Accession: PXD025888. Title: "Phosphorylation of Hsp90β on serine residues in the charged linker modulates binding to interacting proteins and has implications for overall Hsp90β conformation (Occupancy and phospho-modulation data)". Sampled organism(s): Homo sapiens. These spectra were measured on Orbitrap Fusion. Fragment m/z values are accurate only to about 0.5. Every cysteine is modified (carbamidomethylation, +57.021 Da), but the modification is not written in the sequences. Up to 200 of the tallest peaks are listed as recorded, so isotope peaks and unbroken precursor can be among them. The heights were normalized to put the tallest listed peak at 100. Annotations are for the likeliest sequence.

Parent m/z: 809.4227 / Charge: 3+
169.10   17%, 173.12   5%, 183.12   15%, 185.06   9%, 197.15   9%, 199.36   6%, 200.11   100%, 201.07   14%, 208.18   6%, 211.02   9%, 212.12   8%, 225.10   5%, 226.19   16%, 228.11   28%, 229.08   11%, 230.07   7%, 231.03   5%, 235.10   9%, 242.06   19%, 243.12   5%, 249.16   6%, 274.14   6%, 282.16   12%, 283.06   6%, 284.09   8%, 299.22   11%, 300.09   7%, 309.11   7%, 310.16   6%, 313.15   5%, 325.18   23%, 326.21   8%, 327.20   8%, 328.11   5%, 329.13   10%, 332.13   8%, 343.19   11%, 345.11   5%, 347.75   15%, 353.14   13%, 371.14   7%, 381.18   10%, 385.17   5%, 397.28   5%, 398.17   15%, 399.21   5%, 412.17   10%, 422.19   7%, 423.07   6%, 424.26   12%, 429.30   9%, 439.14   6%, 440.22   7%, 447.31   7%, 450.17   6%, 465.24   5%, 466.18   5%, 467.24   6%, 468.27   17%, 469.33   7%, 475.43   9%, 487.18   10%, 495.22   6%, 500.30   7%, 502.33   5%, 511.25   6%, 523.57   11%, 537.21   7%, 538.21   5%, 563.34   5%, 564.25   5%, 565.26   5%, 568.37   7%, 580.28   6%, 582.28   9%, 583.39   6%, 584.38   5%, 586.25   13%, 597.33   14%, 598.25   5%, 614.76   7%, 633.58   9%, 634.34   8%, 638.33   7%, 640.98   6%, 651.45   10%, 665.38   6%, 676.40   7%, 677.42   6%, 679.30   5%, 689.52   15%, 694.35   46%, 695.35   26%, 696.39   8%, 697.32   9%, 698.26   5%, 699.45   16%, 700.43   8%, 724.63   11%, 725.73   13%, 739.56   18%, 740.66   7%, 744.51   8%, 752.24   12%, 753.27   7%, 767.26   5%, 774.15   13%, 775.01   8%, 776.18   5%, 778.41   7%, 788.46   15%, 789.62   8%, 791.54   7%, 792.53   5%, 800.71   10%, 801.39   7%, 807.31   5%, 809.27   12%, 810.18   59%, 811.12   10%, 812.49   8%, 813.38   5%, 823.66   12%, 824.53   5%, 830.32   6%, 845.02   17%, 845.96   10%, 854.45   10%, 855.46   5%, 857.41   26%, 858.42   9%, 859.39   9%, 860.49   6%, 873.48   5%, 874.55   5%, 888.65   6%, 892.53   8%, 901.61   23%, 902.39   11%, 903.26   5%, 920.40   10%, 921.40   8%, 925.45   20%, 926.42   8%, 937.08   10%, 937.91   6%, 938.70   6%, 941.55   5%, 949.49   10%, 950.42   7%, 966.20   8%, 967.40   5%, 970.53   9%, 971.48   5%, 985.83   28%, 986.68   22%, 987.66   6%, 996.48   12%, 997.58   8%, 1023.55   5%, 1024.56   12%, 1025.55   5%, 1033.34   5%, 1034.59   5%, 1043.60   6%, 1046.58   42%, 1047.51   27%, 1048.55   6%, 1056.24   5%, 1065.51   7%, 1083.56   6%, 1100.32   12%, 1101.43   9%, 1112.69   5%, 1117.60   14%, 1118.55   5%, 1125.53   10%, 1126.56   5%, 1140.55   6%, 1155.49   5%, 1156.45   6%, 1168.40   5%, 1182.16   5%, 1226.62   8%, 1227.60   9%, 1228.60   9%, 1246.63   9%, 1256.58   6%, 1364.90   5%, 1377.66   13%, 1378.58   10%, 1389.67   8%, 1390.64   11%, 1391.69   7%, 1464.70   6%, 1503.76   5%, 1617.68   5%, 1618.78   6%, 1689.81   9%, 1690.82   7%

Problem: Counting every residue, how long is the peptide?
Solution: Peptide length = 22 residues.

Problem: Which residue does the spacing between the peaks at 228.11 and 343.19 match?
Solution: Observed difference: 115.08. Matching residue: aspartate (D). Residue mass: 115.03.

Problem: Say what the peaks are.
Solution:
m/z 226.19: y2
m/z 325.18: y3
m/z 424.26: y4
m/z 788.46: y7
m/z 996.48: y9
m/z 1125.53: y10
m/z 1226.62: y11
m/z 1389.67: y12
m/z 1617.68: y14
m/z 845.02: y15++
m/z 901.61: y16++
m/z 937.08: y17++
m/z 985.83: y18++
m/z 1100.32: y20++
m/z 228.11: b2
m/z 343.19: b3
m/z 211.02: b2-NH3
m/z 200.11: a2
m/z 651.45: y6 or b12++
m/z 789.62: y7 isotope
m/z 997.58: y9 isotope
m/z 1126.56: y10 isotope
m/z 1618.78: y14 isotope

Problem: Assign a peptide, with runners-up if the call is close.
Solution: NIDNPALADIYTEHAHQVVVAK[Label:13C(6)15N(2)] (almost certain)